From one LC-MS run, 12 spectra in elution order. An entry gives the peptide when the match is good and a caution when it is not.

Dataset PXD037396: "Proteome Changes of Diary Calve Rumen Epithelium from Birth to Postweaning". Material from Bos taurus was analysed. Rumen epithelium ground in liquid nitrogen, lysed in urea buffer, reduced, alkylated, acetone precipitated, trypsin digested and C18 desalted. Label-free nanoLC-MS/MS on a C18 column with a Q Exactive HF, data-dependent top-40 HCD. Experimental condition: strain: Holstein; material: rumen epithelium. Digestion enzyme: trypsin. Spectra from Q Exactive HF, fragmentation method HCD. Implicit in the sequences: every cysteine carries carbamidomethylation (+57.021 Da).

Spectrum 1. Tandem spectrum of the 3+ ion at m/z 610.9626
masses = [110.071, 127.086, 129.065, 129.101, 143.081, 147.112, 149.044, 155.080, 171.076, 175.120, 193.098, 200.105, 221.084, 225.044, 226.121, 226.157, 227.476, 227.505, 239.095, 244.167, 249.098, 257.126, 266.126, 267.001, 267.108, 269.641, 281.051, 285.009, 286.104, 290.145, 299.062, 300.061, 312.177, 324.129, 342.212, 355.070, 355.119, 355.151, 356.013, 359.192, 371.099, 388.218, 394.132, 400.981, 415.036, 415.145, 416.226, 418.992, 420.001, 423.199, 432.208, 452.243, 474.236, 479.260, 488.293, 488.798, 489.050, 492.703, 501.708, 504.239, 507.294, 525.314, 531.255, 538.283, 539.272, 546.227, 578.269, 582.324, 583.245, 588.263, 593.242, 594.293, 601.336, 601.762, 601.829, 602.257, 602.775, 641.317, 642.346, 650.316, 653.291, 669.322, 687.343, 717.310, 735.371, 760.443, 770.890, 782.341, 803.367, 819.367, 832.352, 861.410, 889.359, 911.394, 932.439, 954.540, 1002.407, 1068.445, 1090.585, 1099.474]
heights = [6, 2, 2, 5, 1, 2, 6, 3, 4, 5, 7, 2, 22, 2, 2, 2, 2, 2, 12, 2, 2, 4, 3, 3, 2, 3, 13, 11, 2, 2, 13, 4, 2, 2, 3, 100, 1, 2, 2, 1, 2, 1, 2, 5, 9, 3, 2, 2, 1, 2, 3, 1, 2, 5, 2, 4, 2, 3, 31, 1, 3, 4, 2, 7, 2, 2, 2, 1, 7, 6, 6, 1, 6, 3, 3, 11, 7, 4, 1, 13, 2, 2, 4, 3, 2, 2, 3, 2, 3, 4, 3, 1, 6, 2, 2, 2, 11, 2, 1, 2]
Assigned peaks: {"y1 +R": 175.120, "y2 +H": 312.177, "y4 +PE": 538.283, "y4++": 269.641, "y5 +D": 653.291, "y6 +E": 782.341, "y7 +E": 911.394, "y9 +ST": 1099.474, "y14++": 803.367, "b2 +KP": 226.157, "b5 +PPS": 507.294, "imm. H": 110.071}
ID: KPPPSPQSTEEDPEHR (high, 90%)
Backbone bonds with an ion: 9 of 15

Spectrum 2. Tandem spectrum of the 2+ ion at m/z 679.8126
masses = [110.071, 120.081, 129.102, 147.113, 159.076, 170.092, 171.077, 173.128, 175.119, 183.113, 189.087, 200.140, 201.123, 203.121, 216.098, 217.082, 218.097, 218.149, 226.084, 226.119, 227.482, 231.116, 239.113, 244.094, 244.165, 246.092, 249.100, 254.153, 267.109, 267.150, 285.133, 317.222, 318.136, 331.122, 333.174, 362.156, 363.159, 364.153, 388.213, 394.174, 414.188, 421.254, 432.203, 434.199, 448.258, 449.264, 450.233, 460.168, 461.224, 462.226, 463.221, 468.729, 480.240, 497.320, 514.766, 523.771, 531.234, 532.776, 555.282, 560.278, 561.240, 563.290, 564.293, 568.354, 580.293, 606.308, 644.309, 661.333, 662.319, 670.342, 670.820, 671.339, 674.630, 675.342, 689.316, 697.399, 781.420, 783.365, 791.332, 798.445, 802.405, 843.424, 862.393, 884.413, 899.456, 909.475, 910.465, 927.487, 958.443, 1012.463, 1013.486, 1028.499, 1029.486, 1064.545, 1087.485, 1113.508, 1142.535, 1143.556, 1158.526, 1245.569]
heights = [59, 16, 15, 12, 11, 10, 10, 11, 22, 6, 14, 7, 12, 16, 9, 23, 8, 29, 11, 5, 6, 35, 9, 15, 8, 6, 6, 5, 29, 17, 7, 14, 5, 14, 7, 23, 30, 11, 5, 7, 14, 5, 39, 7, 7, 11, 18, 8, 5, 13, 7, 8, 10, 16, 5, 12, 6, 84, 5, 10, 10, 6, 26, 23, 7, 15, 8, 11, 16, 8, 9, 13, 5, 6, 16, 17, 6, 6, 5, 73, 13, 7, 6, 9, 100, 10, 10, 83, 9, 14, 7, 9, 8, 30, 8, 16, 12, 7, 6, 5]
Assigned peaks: {"y1 +K": 147.113, "y3 +CS": 394.174, "y4 +H": 531.234, "y5 +L": 644.309, "y7 +AQ": 843.424, "y8 +D": 958.443, "y9 +E": 1087.485, "y10 +A": 1158.526, "y11 +S": 1245.569, "b2 +LS": 201.123, "y1-H2O": 129.102, "b2-H2O": 183.113, "b3-H2O": 254.153, "a2": 173.128, "a3": 244.165, "p-H2O++": 670.820, "imm. H": 110.071}
ID: LSAEDAQLHCSK (high, 90%)
Backbone bonds with an ion: 9 of 11
Further peaks fit a co-eluting peptide: SENEPIENEAAR, charge 2, m/z 679.81; its peaks: y1 175.119, b2 217.082, b3 331.122, b4 460.168, y5 560.278, y7 802.405, y8 899.456, y9 1028.499

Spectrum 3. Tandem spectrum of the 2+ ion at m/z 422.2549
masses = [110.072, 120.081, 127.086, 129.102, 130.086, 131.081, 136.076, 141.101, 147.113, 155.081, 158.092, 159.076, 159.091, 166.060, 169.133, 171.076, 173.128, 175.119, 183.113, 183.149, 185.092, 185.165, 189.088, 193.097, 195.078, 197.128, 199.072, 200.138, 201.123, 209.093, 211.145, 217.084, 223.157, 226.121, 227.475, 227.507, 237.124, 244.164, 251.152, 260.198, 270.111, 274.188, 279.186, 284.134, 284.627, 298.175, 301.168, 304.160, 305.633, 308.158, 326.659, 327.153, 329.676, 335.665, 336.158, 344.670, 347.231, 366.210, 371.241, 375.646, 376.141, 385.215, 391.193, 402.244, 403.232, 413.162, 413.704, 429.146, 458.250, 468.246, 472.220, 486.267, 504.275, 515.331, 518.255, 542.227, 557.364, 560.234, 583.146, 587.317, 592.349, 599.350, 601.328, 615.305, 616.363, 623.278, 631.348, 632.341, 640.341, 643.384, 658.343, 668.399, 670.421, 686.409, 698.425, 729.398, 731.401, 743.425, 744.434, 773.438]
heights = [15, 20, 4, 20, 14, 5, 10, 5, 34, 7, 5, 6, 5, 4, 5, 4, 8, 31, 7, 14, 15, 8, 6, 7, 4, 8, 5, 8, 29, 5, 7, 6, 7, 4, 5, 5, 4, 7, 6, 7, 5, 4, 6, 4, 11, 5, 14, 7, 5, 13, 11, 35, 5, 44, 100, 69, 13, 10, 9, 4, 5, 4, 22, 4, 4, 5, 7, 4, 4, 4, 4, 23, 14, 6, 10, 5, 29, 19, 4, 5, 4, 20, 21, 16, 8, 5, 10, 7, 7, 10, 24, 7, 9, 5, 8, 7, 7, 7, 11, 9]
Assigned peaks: {"y1 +R": 175.119, "y3 +NL": 402.244, "y4 +I": 515.331, "y5 +Q": 643.384, "y6 +T": 744.434, "b2 +VT": 201.123, "y1-NH3": 158.092, "y3-NH3": 385.215, "b2-H2O": 183.113, "a2": 173.128}
ID: VTQINLR (high, 90%)
Backbone bonds with an ion: 5 of 6

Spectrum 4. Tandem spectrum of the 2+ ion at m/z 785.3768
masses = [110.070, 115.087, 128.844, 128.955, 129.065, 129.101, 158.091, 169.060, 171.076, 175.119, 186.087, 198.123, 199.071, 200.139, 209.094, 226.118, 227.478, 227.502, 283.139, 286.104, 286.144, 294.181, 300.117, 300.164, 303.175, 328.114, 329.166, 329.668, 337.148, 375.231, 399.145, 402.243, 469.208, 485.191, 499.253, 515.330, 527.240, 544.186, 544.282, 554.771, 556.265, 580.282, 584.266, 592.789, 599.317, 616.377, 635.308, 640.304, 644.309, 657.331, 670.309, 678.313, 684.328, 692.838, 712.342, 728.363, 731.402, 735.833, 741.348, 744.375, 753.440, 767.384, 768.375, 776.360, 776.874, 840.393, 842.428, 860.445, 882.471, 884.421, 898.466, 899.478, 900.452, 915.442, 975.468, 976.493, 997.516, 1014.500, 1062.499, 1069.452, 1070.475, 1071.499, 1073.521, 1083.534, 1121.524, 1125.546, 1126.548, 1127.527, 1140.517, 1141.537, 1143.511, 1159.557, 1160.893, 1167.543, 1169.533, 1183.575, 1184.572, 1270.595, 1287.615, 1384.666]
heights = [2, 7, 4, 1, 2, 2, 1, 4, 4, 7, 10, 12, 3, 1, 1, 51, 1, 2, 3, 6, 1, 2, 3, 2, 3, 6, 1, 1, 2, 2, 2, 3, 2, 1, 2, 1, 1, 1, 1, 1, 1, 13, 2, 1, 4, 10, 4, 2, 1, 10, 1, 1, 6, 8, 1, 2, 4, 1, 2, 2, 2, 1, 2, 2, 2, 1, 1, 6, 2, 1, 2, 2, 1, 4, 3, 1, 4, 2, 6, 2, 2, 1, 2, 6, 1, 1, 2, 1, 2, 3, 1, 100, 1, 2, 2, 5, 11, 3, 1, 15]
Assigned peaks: {"y1 +R": 175.119, "y2 +Q": 303.175, "y3 +V": 402.243, "y4 +L": 515.330, "y5 +T": 616.377, "y6 +D": 731.402, "y7 +E": 860.445, "y8 +D": 975.468, "y9 +S": 1062.499, "y10 +P": 1159.557, "y10++": 580.282, "y11 +Q": 1287.615, "y11++": 644.309, "y12 +P": 1384.666, "y12++": 692.838, "b2 +GQ": 186.087, "b3 +P": 283.139, "y7-H2O": 842.428, "y10-H2O": 1141.537, "y11-NH3": 1270.595, "y11-H2O++": 635.308, "y12-NH3++": 684.328, "b2-NH3": 169.060, "a2": 158.091, "int(QP-CO)": 198.123, "int(QP)": 226.118, "int(PSD)": 300.117, "int(PSDED)": 544.186}
ID: GQPQPSDEDTLVQR (very high, 99%)
Backbone bonds with an ion: 12 of 13

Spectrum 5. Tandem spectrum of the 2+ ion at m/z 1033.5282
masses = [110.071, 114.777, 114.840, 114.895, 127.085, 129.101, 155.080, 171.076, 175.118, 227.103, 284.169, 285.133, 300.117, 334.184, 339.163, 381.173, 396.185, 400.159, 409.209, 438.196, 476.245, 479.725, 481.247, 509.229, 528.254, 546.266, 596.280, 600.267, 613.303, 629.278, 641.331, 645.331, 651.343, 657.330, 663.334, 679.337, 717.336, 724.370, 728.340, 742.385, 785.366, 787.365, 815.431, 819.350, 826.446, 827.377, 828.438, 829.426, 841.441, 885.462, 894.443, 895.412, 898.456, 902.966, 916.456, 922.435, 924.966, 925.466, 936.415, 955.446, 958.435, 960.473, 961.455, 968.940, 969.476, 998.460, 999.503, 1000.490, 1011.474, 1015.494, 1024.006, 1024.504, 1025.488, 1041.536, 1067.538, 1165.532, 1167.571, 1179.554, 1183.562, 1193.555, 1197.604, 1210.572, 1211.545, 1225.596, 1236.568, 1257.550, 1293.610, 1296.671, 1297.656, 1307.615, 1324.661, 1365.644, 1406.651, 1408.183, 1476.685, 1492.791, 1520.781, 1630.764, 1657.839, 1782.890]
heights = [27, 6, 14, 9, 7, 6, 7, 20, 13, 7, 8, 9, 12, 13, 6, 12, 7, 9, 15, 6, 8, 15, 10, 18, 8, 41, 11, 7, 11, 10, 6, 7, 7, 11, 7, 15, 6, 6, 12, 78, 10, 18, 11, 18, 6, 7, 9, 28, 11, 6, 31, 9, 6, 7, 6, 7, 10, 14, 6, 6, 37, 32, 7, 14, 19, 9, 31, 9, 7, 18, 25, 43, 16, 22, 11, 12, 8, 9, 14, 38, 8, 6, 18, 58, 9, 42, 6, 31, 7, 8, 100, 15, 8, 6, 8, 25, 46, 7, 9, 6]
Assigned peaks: {"y3 +FDK": 409.209, "y4 +H": 546.266, "y5 +V": 645.331, "y6 +P": 742.385, "y7 +V": 841.441, "y9 +PE": 1067.538, "b7": 828.438, "b8 +G": 885.462, "b9 +N": 999.503, "b11 +PE": 1225.596, "b11++": 613.303, "b12 +V": 1324.661, "b14 +PV": 1520.781, "b15 +H": 1657.839, "b15++": 829.426, "b16++ +F": 902.966, "b17++ +D": 960.473, "y1-H2O": 129.101, "y4-H2O": 528.254, "y6-H2O": 724.370, "b16-NH3++": 894.443, "a11": 1197.604, "a12": 1296.671, "a14": 1492.791, "p-H2O++": 1024.504, "int(PE)": 227.103, "int(HF)": 285.133, "int(PVH)": 334.184, "int(HFD)": 400.159, "int(PVHFD)": 596.280, "imm. H": 110.071}
ID: RVVIACEGNPEVPVHFDK (very high, 99%)
Backbone bonds with an ion: 10 of 17

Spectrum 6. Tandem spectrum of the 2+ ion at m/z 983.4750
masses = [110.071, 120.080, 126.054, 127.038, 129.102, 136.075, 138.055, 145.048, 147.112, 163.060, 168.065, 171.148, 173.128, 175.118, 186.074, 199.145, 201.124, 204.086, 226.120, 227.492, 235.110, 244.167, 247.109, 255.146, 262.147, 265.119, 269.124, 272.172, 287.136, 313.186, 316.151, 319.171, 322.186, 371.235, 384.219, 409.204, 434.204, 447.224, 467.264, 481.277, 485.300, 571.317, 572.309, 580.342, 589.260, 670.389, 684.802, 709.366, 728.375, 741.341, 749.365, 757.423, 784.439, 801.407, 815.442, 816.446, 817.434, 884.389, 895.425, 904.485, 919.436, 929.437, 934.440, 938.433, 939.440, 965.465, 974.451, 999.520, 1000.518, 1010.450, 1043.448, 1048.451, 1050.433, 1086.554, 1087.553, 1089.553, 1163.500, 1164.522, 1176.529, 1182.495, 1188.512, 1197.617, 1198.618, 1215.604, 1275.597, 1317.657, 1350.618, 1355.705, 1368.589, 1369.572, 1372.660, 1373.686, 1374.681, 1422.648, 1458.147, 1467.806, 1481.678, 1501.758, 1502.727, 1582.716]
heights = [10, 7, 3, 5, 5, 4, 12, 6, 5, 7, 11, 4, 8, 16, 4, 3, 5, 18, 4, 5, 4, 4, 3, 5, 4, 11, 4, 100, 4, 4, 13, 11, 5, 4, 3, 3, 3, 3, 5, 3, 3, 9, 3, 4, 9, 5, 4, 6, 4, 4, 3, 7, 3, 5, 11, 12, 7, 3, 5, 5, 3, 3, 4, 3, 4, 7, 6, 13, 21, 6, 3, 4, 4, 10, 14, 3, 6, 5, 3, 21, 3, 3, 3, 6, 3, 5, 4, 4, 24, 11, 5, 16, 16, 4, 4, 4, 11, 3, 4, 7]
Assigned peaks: {"y1 +R": 175.118, "y2 +S": 262.147, "y3 +G": 319.171, "y4 +D": 434.204, "y6 +KF": 709.366, "y8 +AD": 895.425, "y9 +D": 1010.450, "y11 +GD": 1182.495, "y12 +W": 1368.589, "y12++": 684.802, "y13 +L": 1481.678, "y13++": 741.341, "y14 +T": 1582.716, "y16++ +NA": 884.389, "b2 +VV": 199.145, "b3 +N": 313.186, "b4 +A": 384.219, "b7 +TLW": 784.439, "b5-H2O": 467.264, "b6-H2O": 580.342, "b9-NH3": 939.440, "a2": 171.148, "p-H2O++": 974.451, "int(NAT-H2O)": 269.124, "int(NAT)": 287.136, "imm. F": 120.080}
ID: VVNATLWGDDADKFDGSR (high, 90%)
Backbone bonds with an ion: 13 of 17

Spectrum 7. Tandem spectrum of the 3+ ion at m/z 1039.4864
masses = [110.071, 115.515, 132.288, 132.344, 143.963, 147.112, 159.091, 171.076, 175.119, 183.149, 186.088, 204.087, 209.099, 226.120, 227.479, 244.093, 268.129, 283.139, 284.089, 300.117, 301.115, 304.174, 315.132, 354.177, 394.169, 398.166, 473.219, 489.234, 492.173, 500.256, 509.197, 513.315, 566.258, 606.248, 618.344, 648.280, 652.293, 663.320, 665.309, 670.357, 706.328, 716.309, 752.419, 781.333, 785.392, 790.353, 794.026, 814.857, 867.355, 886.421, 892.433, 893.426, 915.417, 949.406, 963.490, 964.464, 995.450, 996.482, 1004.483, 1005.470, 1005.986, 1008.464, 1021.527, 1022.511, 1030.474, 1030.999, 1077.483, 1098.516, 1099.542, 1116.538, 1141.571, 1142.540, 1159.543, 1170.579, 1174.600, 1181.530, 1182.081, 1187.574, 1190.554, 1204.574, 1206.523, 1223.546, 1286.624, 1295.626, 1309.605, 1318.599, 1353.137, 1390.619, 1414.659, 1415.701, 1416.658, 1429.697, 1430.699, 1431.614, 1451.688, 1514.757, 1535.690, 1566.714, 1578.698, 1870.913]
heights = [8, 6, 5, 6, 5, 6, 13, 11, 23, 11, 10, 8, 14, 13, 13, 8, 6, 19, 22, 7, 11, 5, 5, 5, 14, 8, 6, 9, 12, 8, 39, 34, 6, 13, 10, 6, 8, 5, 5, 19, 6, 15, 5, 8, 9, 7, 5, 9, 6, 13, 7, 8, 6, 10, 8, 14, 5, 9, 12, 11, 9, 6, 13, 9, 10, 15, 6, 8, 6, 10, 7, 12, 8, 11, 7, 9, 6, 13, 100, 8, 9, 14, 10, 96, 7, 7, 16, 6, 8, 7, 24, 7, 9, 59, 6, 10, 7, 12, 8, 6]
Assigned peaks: {"y1 +R": 175.119, "y4 +HST": 500.256, "y6 +AV": 670.357, "y7 +D": 785.392, "y8 +T": 886.421, "y10 +SW": 1159.543, "y13 +GEA": 1416.658, "y15++ +PD": 814.857, "y18++ +RPQ": 1005.470, "y19++ +W": 1098.516, "y21++ +PS": 1190.554, "y23++ +PL": 1295.626, "y24++ +D": 1353.137, "y10-NH3": 1142.540, "y18-H2O++": 996.482, "y21-H2O++": 1181.530, "y23-H2O++": 1286.624, "b4-H2O": 394.169, "b5-H2O": 509.197, "b6-H2O": 606.248, "int(PGQ)": 283.139, "int(GQD)": 301.115, "int(PGQD)": 398.166, "imm. H": 110.071, "imm. W": 159.091}
ID: EPGQDPLPSWRPQPDGEASWTDAVHSTR (high, 90%)
Backbone bonds with an ion: 13 of 27

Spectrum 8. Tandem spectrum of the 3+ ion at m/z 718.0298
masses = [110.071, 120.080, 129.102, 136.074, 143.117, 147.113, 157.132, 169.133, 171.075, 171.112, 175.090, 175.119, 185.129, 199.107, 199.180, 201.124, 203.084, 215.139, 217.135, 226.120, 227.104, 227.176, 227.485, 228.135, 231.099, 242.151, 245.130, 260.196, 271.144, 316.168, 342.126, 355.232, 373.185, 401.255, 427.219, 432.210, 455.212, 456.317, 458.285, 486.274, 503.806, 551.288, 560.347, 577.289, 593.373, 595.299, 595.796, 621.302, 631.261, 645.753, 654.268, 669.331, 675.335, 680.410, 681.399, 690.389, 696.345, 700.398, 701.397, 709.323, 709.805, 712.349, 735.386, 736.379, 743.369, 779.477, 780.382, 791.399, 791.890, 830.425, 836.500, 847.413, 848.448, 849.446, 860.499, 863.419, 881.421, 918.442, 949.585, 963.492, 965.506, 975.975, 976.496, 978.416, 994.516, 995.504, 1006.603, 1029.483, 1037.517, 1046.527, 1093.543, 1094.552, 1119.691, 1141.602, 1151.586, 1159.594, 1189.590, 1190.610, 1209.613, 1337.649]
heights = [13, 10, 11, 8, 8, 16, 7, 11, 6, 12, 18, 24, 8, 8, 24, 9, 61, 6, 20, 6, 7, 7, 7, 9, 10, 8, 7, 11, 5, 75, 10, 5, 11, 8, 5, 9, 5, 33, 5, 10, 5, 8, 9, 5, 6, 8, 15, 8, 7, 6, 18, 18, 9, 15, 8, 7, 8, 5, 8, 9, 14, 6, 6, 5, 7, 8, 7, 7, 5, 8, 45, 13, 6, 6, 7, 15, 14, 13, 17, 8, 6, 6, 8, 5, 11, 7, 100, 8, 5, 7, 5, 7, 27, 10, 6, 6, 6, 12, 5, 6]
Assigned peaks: {"y1 +R": 175.119, "y12": 1337.649, "y12++": 669.331, "y14++ +PF": 791.399, "b2 +TE": 231.099, "y7-NH3": 780.382, "p-NH3+++": 712.349, "imm. H": 110.071, "imm. F": 120.080}
ID: TEVQIPFPLSENNHVQSGR (low, 50%); alternatively IVTHRAFRCETCGAAFVR picked at isotope +1 (very low, 15%)

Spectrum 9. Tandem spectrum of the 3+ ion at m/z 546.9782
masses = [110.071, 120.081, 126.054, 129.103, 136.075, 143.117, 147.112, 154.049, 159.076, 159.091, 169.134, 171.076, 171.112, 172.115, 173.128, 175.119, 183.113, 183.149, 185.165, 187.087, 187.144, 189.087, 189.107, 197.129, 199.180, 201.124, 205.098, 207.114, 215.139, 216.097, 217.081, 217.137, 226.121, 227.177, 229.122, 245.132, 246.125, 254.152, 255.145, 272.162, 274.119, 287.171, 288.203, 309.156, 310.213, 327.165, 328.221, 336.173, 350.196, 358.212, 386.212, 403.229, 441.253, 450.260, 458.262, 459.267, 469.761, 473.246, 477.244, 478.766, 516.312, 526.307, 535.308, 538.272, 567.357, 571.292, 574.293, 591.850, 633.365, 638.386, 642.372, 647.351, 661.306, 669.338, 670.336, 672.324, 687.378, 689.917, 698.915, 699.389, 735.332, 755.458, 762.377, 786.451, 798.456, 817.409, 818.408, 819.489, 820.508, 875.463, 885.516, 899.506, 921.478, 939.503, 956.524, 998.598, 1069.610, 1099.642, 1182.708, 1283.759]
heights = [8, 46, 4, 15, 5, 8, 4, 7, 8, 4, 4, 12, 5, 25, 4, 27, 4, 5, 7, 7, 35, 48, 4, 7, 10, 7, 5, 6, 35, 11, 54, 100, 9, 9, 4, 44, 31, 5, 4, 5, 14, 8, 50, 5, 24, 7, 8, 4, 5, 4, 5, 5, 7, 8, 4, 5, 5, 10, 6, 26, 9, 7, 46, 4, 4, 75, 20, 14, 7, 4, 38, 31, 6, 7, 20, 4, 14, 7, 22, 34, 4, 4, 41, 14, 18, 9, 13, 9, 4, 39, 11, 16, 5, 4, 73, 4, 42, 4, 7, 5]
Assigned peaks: {"y1 +R": 175.119, "y4 +GGP": 386.212, "y5 +S": 473.246, "y6 +T": 574.293, "y7 +I": 687.378, "y8 +V": 786.451, "y9 +V": 885.516, "y10 +L": 998.598, "y11 +T": 1099.642, "b2 +SA": 159.076, "b3 +G": 216.097, "y2-NH3": 255.145}
ID: SAGVPQTLVVITSGGPR (high, 90%)
Backbone bonds with an ion: 11 of 16
Further peaks fit a co-eluting peptide: SELDMLDIR, charge 2, m/z 546.27; its peaks: b2 217.081, y2 288.203, y3 403.229, y4 516.312, y5 647.351, y6 762.377, y7 875.463

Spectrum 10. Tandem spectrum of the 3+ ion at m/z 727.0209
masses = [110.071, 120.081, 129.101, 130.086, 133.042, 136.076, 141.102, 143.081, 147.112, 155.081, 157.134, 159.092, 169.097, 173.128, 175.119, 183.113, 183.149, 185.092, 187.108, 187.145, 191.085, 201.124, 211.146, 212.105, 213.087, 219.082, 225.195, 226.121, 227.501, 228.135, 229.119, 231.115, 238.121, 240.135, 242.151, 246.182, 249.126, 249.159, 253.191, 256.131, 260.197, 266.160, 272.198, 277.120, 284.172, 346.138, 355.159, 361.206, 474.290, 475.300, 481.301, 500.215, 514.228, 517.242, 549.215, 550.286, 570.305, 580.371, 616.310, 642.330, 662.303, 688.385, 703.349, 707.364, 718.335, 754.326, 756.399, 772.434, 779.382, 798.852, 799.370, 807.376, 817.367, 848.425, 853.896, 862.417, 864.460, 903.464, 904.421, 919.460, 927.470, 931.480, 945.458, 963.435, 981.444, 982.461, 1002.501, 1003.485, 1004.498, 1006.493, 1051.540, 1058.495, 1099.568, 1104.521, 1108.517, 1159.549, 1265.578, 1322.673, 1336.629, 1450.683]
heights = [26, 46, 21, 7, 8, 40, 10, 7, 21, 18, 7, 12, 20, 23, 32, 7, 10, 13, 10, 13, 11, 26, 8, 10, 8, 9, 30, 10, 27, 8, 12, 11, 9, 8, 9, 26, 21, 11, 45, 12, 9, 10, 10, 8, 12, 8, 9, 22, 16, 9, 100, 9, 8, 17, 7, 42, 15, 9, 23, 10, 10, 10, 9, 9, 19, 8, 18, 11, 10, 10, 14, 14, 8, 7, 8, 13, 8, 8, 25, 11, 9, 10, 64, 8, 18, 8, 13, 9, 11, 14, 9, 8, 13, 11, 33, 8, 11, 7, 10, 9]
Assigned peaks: {"y1 +R": 175.119, "y4 +FFT": 570.305, "y5 +H": 707.364, "y7 +CN": 981.444, "y10 +GNI": 1265.578, "y11 +A": 1336.629, "y12 +N": 1450.683, "y13++ +Y": 807.376, "y19+++": 703.349, "b2 +AP": 169.097, "b3 +G": 226.121, "y7-H2O": 963.435, "y13-NH3++": 798.852, "a2": 141.102, "imm. H": 110.071, "imm. F": 120.081, "imm. C(cam)": 133.042, "imm. Y": 136.076}
ID: APGGGLLYNAGNICNHFFTR (very high, 99%)
Backbone bonds with an ion: 11 of 19

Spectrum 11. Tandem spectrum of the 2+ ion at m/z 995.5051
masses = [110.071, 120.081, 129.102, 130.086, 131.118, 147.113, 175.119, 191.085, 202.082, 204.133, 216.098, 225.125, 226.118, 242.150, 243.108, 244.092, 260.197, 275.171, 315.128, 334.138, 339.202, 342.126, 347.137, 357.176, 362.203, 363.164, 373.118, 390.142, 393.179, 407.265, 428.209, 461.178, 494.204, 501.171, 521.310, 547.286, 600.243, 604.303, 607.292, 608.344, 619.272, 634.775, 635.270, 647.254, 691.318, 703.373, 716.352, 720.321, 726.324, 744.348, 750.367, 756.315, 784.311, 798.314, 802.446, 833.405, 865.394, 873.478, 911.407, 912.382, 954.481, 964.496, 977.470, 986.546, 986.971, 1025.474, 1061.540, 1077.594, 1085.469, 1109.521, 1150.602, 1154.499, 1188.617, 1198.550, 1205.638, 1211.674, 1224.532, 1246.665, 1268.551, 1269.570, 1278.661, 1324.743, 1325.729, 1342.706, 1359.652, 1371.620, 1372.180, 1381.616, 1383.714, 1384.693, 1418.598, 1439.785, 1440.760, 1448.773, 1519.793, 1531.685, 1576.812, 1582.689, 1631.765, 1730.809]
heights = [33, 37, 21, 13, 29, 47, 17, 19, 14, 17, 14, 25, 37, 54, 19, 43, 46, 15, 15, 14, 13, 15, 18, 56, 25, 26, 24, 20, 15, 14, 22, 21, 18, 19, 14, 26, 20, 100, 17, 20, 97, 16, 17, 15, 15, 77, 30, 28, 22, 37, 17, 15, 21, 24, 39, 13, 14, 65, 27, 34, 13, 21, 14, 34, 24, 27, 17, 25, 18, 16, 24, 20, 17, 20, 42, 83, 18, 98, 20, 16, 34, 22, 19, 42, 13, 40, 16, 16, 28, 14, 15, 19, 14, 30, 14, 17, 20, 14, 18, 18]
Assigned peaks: {"y1 +K": 147.113, "y2 +I": 260.197, "y11": 1246.665, "y12 +H": 1383.714, "b3 +FSQ": 363.164, "b4 +M": 494.204, "b5 +L": 607.292, "b6 +H": 744.348, "b8 +PI": 954.481, "b11 +FEE": 1359.652, "b14 +ASN": 1631.765, "b15 +V": 1730.809, "y1-H2O": 129.102, "y1-NH3": 130.086, "b13-H2O++": 750.367, "a6": 716.352, "imm. H": 110.071, "imm. F": 120.081}
ID: FSQMLHPIFEEASNVIK (very high, 99%)
Backbone bonds with an ion: 9 of 16
Further peaks fit a co-eluting peptide: ENM[Oxidation]QVFDFELTPEDMK, charge 2, m/z 994.93; its peaks: b2 244.092, y3 393.179, y5 619.272, y6 720.321, y7 833.405, y9 1109.521

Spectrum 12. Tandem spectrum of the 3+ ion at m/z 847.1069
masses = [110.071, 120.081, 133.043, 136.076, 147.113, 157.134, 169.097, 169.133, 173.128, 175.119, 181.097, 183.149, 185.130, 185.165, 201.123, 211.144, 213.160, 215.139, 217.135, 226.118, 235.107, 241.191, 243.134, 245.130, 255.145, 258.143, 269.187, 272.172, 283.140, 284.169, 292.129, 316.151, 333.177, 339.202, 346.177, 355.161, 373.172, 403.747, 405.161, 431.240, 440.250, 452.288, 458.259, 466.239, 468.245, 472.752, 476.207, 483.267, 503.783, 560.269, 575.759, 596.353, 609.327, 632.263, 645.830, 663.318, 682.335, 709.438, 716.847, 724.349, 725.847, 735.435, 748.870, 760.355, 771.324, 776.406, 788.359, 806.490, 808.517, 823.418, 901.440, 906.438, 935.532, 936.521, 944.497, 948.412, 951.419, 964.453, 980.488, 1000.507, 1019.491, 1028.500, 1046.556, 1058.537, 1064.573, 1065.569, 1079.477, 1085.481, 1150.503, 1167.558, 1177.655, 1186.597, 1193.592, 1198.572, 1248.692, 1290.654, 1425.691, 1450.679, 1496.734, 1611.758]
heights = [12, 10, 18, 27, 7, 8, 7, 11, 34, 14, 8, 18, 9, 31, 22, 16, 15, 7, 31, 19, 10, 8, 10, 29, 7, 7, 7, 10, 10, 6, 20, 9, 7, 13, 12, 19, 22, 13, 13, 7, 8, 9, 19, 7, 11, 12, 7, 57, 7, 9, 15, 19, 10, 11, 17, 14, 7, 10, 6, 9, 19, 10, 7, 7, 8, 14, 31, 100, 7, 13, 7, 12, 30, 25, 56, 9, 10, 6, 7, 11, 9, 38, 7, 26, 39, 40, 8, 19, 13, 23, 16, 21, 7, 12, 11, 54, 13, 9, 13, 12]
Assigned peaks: {"y1 +R": 175.119, "y2 +P": 272.172, "y4 +PN": 483.267, "y5 +L": 596.353, "y6 +L": 709.438, "y7 +P": 806.490, "y7++": 403.747, "y8 +E": 935.532, "y9 +E": 1064.573, "y10 +L": 1177.655, "y11 +A": 1248.692, "b2 +LV": 213.160, "b9": 901.440, "b10 +V": 1000.507, "y2-NH3": 255.145, "y4-NH3": 466.239, "y9-H2O": 1046.556, "a2": 185.165, "int(PAN)": 283.140, "int(PANYAD)": 632.263, "imm. Y": 136.076, "y9 13C": 1065.569}
ID: LVPANYADGVYQALEEPLLPNPR (very high, 99%)
Backbone bonds with an ion: 13 of 22